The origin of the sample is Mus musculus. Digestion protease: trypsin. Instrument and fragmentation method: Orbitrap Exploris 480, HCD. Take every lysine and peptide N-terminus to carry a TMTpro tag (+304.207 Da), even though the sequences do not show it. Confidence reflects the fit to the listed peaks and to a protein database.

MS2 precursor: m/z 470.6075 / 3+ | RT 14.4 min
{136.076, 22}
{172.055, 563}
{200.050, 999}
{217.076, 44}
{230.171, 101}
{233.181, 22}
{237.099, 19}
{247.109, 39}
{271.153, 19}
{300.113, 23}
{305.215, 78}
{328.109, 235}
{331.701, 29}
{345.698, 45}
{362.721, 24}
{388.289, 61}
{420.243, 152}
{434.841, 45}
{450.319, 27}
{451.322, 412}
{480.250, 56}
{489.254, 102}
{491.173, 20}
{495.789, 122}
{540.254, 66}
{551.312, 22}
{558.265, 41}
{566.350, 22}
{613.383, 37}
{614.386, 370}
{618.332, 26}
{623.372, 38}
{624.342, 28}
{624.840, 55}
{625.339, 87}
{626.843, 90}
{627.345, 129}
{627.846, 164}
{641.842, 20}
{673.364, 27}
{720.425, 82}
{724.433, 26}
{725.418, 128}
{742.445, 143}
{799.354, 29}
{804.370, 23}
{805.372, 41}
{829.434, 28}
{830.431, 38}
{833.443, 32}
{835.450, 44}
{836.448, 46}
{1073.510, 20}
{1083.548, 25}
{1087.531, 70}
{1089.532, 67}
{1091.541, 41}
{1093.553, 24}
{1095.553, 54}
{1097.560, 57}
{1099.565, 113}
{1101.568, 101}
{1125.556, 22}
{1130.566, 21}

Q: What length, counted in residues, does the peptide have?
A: Residue count: 7.

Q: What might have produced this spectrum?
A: DNRPGDK 99%

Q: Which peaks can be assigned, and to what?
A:
305.22: cleaved tag
345.70: b3^2
420.24: b1
451.32: y1
480.25: b6^2
495.79: y6^2
566.35: y2
623.37: y3
673.36: b3-NH3
720.43: y4

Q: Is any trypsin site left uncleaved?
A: It has none.

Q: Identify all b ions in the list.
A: b1, b3 and b6.

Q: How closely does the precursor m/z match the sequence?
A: A theoretical m/z of 470.6046 puts the error at +6.2 ppm.

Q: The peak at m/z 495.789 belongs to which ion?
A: Peak at m/z 495.789, assigned y6^2: the last 6 residues (NRPGDK), charge 2+.